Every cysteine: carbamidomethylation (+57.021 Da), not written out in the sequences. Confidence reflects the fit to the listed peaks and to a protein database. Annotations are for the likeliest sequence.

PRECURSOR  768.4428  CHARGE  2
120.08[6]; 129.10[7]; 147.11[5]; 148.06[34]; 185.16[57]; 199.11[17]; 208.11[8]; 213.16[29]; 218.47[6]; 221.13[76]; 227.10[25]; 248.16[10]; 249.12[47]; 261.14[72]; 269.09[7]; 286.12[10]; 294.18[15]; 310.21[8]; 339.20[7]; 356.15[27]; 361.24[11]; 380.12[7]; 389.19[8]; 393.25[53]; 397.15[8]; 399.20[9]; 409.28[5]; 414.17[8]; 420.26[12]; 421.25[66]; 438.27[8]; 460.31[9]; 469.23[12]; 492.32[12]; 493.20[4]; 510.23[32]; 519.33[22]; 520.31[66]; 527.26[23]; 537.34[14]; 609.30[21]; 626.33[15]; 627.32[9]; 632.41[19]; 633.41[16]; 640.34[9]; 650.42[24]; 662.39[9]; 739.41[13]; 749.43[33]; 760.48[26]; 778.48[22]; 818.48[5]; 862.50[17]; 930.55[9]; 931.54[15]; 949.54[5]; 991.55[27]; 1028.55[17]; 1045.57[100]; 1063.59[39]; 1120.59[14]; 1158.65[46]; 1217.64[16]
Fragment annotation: 148.06 is y1+; 261.14 is y2+; 339.20 is b3+; 438.27 is b4+; 537.34 is b5+; 650.42 is b6+; 778.48 is b7+; 949.54 is b9+; 1063.59 is b10+; 208.11 is b2-H2O+; 420.26 is b4-H2O+; 421.25 is b4-NH3+; 519.33 is b5-H2O+; 520.31 is b5-NH3+; 632.41 is b6-H2O+; 760.48 is b7-H2O+; 818.48 is b8-NH3+; 931.54 is b9-H2O+; 1045.57 is b10-H2O+; 1158.65 is b11-H2O+; 185.16 is int. LV-CO; 213.16 is int. LV; 286.12 is int. GNN; 310.21 is int. PLV; 399.20 is int. GNNI; 409.28 is int. PLVV; 414.17 is int. QGNN
Candidates, best first:
- QPLVVLQGNNIVLE, probability 0.99
PTMs: none | Chemical formula: C69H118N18O21 | Matched intensity: 53% | Bond coverage: 9 of 13 | Order not shown by the fragments: Q1-L3, G8-N9, I11-V12

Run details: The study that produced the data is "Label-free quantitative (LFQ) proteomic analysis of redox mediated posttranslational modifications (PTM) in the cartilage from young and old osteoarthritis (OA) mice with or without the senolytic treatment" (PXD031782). The sample was taken from Mus musculus. Cartilage digested with hyaluronidase and collagenase, sequential 1 M NaCl then guanidine HCl extraction, SDS-PAGE and trypsin digestion; label-free LC-MS/MS on Q Exactive HF with open search for oxidative PTMs. Digestion: trypsin. MS/MS acquired on Q Exactive HF.